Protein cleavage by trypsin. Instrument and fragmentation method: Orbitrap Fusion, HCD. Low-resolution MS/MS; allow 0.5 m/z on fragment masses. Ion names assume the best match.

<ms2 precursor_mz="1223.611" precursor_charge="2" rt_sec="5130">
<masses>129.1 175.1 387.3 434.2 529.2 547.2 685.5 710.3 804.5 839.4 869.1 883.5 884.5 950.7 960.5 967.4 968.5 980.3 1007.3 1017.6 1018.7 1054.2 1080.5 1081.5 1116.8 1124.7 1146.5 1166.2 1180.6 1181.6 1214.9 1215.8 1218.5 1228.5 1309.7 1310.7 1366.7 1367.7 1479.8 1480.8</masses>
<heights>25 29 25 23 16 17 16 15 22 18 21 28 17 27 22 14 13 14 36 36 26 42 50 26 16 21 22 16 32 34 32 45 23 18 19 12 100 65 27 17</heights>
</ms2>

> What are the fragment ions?
175.1	y1
387.3	y3
434.2	b4
529.2	b5-H2O
547.2	b5
685.5	y6
710.3	b6
804.5	y14++
839.4	b7
869.1	y15++
950.7	y16++
960.5	y8
967.4	b8
1007.3	y17++
1017.6	y9
1018.7	y9 M+1
1080.5	b9
1081.5	b9 M+1
1180.6	y10
1214.9	parent-H2O++
1309.7	y11
1310.7	y11 M+1
1366.7	y12
1367.7	y12 M+1
1479.8	y13
1480.8	y13 M+1

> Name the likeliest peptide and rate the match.
TNCDLYEKLGEYGFQNAILVR (99%)

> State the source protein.
Albumin (Alb, P07724), residues 414 to 434.